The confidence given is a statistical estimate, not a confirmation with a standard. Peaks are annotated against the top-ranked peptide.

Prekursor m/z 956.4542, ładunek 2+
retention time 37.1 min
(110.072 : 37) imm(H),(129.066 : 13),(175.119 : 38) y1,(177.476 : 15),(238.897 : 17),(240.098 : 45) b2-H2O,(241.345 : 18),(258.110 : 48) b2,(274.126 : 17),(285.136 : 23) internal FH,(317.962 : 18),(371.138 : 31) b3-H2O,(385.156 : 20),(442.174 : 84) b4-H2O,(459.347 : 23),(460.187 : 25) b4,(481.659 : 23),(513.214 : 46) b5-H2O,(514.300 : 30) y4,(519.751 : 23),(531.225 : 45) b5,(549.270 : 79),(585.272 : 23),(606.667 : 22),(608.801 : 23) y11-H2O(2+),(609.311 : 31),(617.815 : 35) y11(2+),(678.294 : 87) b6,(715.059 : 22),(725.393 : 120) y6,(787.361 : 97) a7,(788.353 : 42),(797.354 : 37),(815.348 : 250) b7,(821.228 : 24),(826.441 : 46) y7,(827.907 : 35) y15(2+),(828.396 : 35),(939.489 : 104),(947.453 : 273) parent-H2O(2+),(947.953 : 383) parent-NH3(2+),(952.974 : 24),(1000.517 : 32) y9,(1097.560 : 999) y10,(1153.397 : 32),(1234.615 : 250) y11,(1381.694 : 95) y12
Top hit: EQMAAFHPSSTPNPLER
Probability: 99%
Modifications: none; Elemental formula: C82H126N24O27S; Calculated monoisotopic mass: 1910.8945 Da; Precursor mass error: -0.3 ppm; Backbone bonds with an ion: 10 of 16; Protein: Rho GTPase-activating protein 25 (ARHGAP25, P42331); Protein's organism: Homo sapiens; Measured neutral mass: 1910.894 Da

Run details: organism=Homo sapiens. Fragmentation mode: HCD.